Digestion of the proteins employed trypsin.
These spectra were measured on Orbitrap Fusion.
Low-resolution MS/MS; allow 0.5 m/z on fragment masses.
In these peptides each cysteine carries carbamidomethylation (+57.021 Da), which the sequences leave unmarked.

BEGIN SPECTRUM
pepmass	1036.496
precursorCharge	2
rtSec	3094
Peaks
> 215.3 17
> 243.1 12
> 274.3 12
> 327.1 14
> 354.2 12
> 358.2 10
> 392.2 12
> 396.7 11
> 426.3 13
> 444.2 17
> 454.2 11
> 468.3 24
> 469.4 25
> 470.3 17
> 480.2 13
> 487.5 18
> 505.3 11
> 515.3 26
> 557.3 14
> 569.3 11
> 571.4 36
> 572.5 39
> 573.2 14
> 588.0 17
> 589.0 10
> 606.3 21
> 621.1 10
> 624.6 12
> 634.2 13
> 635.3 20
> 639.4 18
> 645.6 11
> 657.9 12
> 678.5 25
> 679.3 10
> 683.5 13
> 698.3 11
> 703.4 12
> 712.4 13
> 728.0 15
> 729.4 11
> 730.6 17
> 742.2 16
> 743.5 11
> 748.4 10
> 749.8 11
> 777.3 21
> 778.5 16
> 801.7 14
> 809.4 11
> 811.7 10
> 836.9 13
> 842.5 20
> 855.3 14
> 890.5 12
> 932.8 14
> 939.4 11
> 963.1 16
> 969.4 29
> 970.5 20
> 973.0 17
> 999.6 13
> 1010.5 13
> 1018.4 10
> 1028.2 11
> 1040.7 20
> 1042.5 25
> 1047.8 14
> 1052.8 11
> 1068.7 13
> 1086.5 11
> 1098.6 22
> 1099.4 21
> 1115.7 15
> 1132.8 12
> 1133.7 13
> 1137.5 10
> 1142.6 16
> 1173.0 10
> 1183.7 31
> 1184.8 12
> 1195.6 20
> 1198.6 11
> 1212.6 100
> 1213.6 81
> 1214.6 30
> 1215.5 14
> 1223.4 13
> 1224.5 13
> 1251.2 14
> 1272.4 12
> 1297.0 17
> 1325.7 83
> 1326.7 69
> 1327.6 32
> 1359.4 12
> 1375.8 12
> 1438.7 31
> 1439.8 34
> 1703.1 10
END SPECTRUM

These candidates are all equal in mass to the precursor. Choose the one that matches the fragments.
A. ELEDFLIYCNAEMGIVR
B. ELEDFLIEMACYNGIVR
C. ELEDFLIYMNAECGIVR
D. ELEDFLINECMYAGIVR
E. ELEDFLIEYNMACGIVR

ELEDFLINECMYAGIVR, option D. The number of matched b and y ions is 9 for A, 8 for B, 8 for C, 13 for D and 8 for E.

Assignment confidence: firm
Explained peaks: a2 (215.3) | b2 (243.1) | y2 (274.3) | b3-H2O (354.2) | y4-H2O (426.3) | y4 (444.2) | y5 (515.3) | a5 (606.3) | b5 (634.2) | y6 (678.5) | y6 isotope (679.3) | b6-H2O (729.4) | y7 (809.4) | b7-H2O (842.5) | y8 (969.4) | y8 isotope (970.5) | b9-NH3 (1086.5) | y9 (1098.6) | y10-NH3 (1195.6) | y10 (1212.6) | y10 isotope (1213.6) | y11 (1325.7) | y11 isotope (1326.7) | y12 (1438.7) | y12 isotope (1439.8)